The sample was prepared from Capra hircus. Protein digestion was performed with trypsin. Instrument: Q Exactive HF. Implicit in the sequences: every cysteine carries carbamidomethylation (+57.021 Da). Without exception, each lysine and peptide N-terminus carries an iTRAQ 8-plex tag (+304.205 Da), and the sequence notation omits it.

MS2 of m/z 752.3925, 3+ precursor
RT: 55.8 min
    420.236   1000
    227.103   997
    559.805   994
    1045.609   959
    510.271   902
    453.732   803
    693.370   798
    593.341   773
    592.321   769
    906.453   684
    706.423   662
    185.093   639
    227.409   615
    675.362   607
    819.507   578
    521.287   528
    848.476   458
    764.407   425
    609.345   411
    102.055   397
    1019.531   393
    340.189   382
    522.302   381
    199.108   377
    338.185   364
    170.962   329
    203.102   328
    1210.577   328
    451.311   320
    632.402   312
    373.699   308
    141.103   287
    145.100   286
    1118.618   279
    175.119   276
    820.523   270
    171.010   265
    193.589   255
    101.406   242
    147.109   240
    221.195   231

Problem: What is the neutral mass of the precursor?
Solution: Subtract 1.00728 from the m/z and multiply the result by 3: 2254.156 Da.

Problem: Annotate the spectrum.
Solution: imm(E) (102.055), y1 (175.119), b1 (420.236), b2 (521.287), y4 (522.302), b3 (592.321), y5 (593.341), b4-H2O (675.362), b4 (693.370), y6 (706.423), b5 (764.407), y7 (819.507), y9 (1045.609), b9 (1210.577)

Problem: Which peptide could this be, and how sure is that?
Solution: {"DTATATTEDPELLAFLSR": "almost certain"}

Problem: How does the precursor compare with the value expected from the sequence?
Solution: m/z (calc) = 752.3951; error = -3.5 ppm.

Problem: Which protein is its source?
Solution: GDP-fucose protein O-fucosyltransferase (FUT11, A0A452DKI8), residues 256 to 273.

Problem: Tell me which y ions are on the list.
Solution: y1, y4, y5, y6, y7 and y9.